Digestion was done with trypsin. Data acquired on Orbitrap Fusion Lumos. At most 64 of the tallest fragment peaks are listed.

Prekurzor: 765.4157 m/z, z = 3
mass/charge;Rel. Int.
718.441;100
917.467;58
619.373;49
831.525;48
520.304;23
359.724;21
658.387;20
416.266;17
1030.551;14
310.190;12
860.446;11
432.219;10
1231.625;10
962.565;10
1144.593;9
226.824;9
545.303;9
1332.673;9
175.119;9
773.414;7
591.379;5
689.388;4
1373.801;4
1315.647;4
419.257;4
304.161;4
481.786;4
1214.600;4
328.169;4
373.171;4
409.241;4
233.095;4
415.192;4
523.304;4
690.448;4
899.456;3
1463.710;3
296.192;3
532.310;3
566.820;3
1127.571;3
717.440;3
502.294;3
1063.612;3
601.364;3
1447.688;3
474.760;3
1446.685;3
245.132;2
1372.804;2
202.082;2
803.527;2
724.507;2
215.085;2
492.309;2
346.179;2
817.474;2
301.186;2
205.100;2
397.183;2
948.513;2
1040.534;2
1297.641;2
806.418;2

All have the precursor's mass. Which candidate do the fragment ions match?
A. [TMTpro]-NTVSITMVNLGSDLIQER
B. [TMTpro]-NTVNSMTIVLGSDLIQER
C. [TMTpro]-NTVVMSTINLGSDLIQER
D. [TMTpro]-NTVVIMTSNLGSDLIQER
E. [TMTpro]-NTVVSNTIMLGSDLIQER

The answer is D, [TMTpro]-NTVVIMTSNLGSDLIQER.

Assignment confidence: almost certain, 99%
Peaks accounted for:
ion	m/z
b4	718.441
y8	917.467
b3	619.373
b5	831.525
b2	520.304
y5	658.387
y9	1030.551
y7	860.446
y3	432.219
y11	1231.625
b6	962.565
y10	1144.593
y4	545.303
y12	1332.673
y1	175.119
y6	773.414
a3	591.379
y12-NH3	1315.647
b1	419.257
y2	304.161
y11-NH3	1214.600
int(IMT-H2O)	328.169
int(LGSD)	373.171
int(MT)	233.095
y3-NH3	415.192
a4	690.448
y8-H2O	899.456
y13	1463.710
y10-NH3	1127.571
b2-H2O	502.294
b7	1063.612
b3-H2O	601.364
y13-NH3 M+1	1447.688
y13-NH3	1446.685
int(IM)	245.132
int(SN)	202.082
a5	803.527
int(MT-H2O)	215.085
a2	492.309
int(IMT)	346.179
int(MT-CO)	205.100